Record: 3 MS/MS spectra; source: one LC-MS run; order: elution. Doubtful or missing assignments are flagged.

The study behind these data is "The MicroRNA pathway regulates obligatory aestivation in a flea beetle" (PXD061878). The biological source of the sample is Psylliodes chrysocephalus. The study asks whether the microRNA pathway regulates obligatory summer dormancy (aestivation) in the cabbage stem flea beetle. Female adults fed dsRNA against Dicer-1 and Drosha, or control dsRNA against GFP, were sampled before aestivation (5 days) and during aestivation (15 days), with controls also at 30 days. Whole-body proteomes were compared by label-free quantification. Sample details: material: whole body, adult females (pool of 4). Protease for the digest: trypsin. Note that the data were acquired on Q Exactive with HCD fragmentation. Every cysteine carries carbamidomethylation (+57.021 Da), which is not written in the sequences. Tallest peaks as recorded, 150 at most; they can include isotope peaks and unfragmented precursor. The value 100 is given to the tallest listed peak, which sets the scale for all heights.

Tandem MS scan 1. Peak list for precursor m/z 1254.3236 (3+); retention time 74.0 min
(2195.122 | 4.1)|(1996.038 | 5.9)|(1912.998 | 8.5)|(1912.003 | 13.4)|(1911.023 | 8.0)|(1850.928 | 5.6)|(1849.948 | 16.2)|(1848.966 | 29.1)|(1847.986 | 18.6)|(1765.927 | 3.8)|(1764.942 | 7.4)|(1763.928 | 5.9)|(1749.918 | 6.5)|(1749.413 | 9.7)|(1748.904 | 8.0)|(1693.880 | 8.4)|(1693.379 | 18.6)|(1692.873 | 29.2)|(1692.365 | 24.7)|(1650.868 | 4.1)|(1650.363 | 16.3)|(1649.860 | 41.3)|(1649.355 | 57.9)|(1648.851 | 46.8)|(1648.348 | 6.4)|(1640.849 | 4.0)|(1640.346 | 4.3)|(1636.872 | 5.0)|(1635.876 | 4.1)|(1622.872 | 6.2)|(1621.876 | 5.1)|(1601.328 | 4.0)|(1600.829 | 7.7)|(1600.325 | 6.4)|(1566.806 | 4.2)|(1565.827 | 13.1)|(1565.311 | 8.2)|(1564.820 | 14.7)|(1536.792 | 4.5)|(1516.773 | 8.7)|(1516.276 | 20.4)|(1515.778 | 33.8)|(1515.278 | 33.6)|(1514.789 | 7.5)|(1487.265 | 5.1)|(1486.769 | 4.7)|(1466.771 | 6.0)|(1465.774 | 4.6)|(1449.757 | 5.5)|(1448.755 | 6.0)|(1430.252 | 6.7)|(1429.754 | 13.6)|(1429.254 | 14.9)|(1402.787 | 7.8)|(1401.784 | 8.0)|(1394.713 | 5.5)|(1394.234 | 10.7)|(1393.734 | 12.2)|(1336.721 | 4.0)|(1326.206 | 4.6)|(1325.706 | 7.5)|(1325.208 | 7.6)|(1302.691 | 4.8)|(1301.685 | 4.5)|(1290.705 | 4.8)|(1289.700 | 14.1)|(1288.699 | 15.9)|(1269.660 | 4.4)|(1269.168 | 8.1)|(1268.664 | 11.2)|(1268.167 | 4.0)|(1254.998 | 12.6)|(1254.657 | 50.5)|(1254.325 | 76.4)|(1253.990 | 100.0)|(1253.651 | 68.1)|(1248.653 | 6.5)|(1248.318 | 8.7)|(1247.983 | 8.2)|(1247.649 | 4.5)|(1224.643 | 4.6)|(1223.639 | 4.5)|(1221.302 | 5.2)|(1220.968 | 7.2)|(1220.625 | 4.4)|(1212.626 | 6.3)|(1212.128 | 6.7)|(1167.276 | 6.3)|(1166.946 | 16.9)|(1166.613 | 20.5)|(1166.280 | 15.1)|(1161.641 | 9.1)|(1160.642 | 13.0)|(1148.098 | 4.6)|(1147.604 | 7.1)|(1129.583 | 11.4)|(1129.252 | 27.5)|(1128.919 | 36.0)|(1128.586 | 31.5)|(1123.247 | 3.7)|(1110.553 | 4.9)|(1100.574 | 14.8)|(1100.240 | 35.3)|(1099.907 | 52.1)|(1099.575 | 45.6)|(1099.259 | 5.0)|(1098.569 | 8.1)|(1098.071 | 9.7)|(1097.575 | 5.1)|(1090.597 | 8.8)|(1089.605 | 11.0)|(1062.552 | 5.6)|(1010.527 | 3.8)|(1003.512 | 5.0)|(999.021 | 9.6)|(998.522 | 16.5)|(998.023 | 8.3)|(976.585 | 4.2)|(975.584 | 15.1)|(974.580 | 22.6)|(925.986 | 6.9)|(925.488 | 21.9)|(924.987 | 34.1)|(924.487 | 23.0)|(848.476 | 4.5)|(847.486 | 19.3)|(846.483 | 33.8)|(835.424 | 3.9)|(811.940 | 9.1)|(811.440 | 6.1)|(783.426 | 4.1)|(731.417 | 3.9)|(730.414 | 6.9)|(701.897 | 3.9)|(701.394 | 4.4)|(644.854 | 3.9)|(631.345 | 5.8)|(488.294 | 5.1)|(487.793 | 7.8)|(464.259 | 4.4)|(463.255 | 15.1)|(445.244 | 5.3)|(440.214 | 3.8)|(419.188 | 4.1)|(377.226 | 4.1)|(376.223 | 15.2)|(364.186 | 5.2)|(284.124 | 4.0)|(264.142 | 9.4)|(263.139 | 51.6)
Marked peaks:
846.483 → y7
974.580 → y8 +K
487.793 → y8^2
1089.605 → y9 +D
1160.642 → y10 +A
1288.699 → y11 +Q
644.854 → y11^2
1401.784 → y12 +I
701.394 → y12^2
1621.876 → y14 +GY
811.440 → y14^2
1847.986 → y16 +PE
924.487 → y16^2
998.023 → y17^2 +F
1062.552 → y18^2 +Q[Deamidated]
1147.604 → y20^2 +VA
1212.128 → y21^2 +E
1268.664 → y22^2 +L
1325.208 → y23^2 +L
1393.734 → y24^2 +H
1429.254 → y25^2 +A
1486.769 → y26^2 +D
1515.278 → y27^2 +G
1600.325 → y29^2 +AV
1648.851 → y30^2 +P
1692.365 → y31^2 +S
1128.586 → y31^3
1748.904 → y32^2 +I
1166.280 → y32^3
1220.625 → y33^3 +Y
263.139 → b2 +VY
376.223 → b3 +I
463.255 → b4 +S
631.345 → b6 +PA
730.414 → b7 +V
1110.553 → b11
1223.639 → b12 +L
1336.721 → b13 +L
1465.774 → b14 +E
1564.820 → b15 +V
1635.876 → b16 +A
1764.942 → b17 +Q[Deamidated]
1912.003 → b18 +F
2195.122 → b21 +PEG
1098.071 → b21^2
1640.346 → y30-NH3^2
445.244 → b4-H2O
1247.649 → parent-H2O^3
1253.651 → parent^3
284.124 → int(PEG)
364.186 → int(YIS)
440.214 → int(PAVGD)
264.142 → b2 isotope
377.226 → b3 isotope
464.259 → b4 isotope
488.294 → y8^2 isotope
701.897 → y12^2 isotope
731.417 → b7 isotope
811.940 → y14^2 isotope
847.486 → y7 isotope
924.987 → y16^2 isotope
925.488 → y16^2 2nd isotope
925.986 → y16^2 3rd isotope
975.584 → y8 isotope
976.585 → y8 2nd isotope
998.522 → y17^2 isotope
999.021 → y17^2 2nd isotope
1098.569 → b21^2 isotope
1128.919 → y31^3 isotope
1129.252 → y31^3 2nd isotope
1129.583 → y31^3 3rd isotope
1148.098 → y20^2 isotope
1161.641 → y10 isotope
1166.613 → y32^3 isotope
1166.946 → y32^3 2nd isotope
1167.276 → y32^3 3rd isotope
1212.626 → y21^2 isotope
1220.968 → y33^3 isotope
1221.302 → y33^3 2nd isotope
1224.643 → b12 isotope
1247.983 → parent-H2O^3 isotope
1248.318 → parent-H2O^3 2nd isotope
1248.653 → parent-H2O^3 3rd isotope
1253.990 → parent^3 isotope
1254.325 → parent^3 2nd isotope
1254.657 → parent^3 3rd isotope
1269.168 → y22^2 isotope
1269.660 → y22^2 2nd isotope
1289.700 → y11 isotope
1290.705 → y11 2nd isotope
1325.706 → y23^2 isotope
1326.206 → y23^2 2nd isotope
1394.234 → y24^2 isotope
1402.787 → y12 isotope
1429.754 → y25^2 isotope
1430.252 → y25^2 2nd isotope
1466.771 → b14 isotope
1487.265 → y26^2 isotope
1515.778 → y27^2 isotope
1516.276 → y27^2 2nd isotope
1516.773 → y27^2 3rd isotope
1565.827 → b15 isotope
1600.829 → y29^2 isotope
1601.328 → y29^2 2nd isotope
1622.872 → y14 isotope
1636.872 → b16 isotope
1640.849 → y30-NH3^2 isotope
1649.355 → y30^2 isotope
1649.860 → y30^2 2nd isotope
1650.363 → y30^2 3rd isotope
1692.873 → y31^2 isotope
1693.379 → y31^2 2nd isotope
1693.880 → y31^2 3rd isotope
1749.413 → y32^2 isotope
1749.918 → y32^2 2nd isotope
1912.998 → b18 isotope
Proposed peptide: VYISPAVGDAHLLEVAQ[Deamidated]FPEGYIQADKPSQFIVR selected as M+2
Match probability: 90%

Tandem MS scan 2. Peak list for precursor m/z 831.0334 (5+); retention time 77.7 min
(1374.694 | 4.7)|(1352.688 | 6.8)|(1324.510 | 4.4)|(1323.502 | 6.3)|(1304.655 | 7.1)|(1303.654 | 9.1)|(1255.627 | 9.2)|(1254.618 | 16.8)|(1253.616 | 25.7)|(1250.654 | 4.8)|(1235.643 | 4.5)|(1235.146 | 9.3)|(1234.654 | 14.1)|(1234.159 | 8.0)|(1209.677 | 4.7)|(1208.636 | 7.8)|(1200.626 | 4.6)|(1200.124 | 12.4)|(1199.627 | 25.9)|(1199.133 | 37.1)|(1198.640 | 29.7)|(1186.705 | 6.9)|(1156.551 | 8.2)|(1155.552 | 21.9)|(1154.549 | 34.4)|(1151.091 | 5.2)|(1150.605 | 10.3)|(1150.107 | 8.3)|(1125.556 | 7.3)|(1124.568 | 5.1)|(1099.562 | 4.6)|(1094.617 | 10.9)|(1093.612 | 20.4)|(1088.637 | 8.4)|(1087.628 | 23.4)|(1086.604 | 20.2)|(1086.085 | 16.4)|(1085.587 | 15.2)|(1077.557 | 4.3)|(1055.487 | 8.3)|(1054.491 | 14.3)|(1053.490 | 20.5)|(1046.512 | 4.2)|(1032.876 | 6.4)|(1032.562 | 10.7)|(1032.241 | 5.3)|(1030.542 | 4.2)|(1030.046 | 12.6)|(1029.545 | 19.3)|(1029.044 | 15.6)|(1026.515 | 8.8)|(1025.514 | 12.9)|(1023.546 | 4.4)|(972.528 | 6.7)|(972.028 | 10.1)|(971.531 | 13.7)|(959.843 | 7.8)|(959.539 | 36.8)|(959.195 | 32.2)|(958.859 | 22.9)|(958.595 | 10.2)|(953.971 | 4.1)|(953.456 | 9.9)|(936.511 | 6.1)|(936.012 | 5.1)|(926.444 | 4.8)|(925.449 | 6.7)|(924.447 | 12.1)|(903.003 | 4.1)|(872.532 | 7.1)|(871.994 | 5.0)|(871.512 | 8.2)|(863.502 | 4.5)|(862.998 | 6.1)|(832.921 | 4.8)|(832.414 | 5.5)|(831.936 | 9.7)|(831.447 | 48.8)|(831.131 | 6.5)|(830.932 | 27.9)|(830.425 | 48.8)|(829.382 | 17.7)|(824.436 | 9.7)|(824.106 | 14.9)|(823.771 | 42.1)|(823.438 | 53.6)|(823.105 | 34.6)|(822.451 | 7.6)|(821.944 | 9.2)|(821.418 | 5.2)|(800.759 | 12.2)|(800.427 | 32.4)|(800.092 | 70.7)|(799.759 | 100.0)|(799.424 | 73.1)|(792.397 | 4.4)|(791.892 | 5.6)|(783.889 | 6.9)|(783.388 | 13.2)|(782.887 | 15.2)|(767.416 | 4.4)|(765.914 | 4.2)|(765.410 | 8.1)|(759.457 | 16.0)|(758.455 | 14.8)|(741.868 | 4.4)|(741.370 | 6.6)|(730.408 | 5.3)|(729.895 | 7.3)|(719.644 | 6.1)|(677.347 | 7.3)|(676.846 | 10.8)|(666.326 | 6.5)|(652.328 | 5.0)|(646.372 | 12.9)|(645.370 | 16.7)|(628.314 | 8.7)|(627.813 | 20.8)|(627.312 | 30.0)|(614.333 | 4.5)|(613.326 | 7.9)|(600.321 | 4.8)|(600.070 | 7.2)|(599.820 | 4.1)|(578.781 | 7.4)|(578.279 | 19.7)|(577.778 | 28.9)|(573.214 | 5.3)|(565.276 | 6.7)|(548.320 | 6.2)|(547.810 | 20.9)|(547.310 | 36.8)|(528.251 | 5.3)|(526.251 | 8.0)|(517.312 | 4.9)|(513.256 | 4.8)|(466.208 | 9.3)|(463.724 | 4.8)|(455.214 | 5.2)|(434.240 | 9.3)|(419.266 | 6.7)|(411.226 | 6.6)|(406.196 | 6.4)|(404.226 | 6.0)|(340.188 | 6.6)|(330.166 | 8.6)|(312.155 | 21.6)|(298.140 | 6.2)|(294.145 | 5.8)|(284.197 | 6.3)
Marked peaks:
613.326 → y6
1093.612 → y10
547.310 → y10^2
1208.636 → y11 +D
729.895 → y13^2 +HI
765.410 → y14^2 +A
936.012 → y17^2 +EVL
971.531 → y18^2 +A
1029.044 → y19^2 +D
1085.587 → y20^2 +I
1150.107 → y21^2 +E
1198.640 → y22^2 +P
799.424 → y22^3
1234.159 → y23^2 +A
823.105 → y23^3
666.326 → b6
829.382 → b7 +Y
463.724 → b8^2 +P
1025.514 → b9 +V
513.256 → b9^2
1154.549 → b10 +E
577.778 → b10^2
1253.616 → b11 +V
627.312 → b11^2
1352.688 → b12 +V
676.846 → b12^2
741.370 → b13^2 +E
791.892 → b14^2 +T
455.214 → b8-NH3^2
782.887 → b14-H2O^2
284.197 → int(VLA)
298.140 → int(APE)
312.155 → int(VET-H2O)
330.166 → int(VET)
340.188 → int(PEI)
411.226 → int(APEI)
526.251 → int(PEIDA)
547.810 → y10^2 isotope
578.279 → b10^2 isotope
578.781 → b10^2 2nd isotope
614.333 → y6 isotope
627.813 → b11^2 isotope
628.314 → b11^2 2nd isotope
677.347 → b12^2 isotope
741.868 → b13^2 isotope
765.914 → y14^2 isotope
783.388 → b14-H2O^2 isotope
783.889 → b14-H2O^2 2nd isotope
792.397 → b14^2 isotope
799.759 → y22^3 isotope
800.092 → y22^3 2nd isotope
800.427 → y22^3 3rd isotope
823.438 → y23^3 isotope
823.771 → y23^3 2nd isotope
824.106 → y23^3 3rd isotope
936.511 → y17^2 isotope
972.028 → y18^2 isotope
972.528 → y18^2 2nd isotope
1026.515 → b9 isotope
1029.545 → y19^2 isotope
1030.046 → y19^2 2nd isotope
1030.542 → y19^2 3rd isotope
1086.085 → y20^2 isotope
1094.617 → y10 isotope
1150.605 → y21^2 isotope
1155.552 → b10 isotope
1156.551 → b10 2nd isotope
1199.133 → y22^2 isotope
1199.627 → y22^2 2nd isotope
1200.124 → y22^2 3rd isotope
1234.654 → y23^2 isotope
1235.146 → y23^2 2nd isotope
1235.643 → y23^2 3rd isotope
1254.618 → b11 isotope
1255.627 → b11 2nd isotope
Proposed peptide: VSNIHDYPVEVVETVAPEIDAEVLAHIDPNLRPPGNTK selected as M+3
Match probability: 99%

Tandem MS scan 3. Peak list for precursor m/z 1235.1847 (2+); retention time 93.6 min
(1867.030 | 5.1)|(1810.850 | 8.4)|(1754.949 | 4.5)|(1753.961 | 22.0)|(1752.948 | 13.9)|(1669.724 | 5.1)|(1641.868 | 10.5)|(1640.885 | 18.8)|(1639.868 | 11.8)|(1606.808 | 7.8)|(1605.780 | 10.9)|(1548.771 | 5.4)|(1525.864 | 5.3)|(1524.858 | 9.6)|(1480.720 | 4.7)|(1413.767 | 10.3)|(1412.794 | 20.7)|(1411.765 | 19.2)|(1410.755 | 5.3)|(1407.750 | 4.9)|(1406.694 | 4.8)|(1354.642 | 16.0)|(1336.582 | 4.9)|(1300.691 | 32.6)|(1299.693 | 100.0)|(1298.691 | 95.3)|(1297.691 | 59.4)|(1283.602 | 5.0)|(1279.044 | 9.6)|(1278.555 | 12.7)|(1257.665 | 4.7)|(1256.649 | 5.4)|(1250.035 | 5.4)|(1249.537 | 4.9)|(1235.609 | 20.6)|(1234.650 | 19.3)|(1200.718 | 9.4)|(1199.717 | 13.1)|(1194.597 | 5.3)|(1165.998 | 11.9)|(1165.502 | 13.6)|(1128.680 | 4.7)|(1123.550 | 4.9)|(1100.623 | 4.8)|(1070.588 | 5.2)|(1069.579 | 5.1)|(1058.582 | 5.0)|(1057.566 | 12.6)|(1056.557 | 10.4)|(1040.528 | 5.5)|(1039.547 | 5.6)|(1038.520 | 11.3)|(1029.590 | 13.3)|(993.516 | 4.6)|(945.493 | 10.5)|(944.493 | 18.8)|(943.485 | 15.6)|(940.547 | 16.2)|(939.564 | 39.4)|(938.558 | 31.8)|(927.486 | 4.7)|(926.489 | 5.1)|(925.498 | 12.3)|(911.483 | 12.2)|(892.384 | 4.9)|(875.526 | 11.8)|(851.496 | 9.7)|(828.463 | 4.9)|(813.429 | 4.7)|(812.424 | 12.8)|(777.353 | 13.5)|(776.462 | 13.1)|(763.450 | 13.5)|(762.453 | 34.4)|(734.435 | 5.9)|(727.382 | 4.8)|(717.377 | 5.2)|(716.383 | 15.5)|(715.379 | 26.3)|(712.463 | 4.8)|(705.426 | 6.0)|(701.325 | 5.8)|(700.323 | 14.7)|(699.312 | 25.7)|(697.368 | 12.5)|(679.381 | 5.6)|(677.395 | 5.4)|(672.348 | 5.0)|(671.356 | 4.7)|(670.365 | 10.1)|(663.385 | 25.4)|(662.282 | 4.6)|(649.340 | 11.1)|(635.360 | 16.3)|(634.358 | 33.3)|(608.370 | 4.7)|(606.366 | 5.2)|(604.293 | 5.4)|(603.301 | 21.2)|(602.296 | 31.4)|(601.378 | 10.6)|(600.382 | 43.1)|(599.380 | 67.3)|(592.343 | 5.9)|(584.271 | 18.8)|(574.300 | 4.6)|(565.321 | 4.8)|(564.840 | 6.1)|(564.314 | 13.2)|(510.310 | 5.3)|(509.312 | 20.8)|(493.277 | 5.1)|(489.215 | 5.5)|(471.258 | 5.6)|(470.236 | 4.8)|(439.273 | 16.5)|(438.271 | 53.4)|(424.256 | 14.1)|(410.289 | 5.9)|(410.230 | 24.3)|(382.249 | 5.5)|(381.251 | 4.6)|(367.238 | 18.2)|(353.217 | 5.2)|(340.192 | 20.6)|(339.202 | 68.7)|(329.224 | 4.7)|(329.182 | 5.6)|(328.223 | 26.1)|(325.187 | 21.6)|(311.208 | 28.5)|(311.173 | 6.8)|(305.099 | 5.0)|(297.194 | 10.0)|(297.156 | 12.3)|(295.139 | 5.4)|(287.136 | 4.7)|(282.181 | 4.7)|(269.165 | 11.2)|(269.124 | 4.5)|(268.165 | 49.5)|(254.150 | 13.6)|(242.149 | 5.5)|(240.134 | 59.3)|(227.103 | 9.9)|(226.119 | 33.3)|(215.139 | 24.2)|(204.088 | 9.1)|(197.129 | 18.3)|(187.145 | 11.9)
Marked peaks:
599.380 → y5
712.463 → y6 +I
938.558 → y8 +PE
1069.579 → y9 +M
1297.691 → y11 +PM
649.340 → y11^2
1410.755 → y12 +L
602.296 → b7
715.379 → b8 +I
828.463 → b9 +I
943.485 → b10 +D
1056.557 → b11 +L
697.368 → b8-H2O
925.498 → b10-H2O
574.300 → a7
600.382 → y5 isotope
603.301 → b7 isotope
716.383 → b8 isotope
939.564 → y8 isotope
944.493 → b10 isotope
945.493 → b10 2nd isotope
1057.566 → b11 isotope
1070.588 → y9 isotope
1298.691 → y11 isotope
1299.693 → y11 2nd isotope
1300.691 → y11 3rd isotope
1411.765 → y12 isotope
Proposed peptide: IMAAGSAIIDLLPMMPEIPEIIK selected as M+3
Match probability: 80%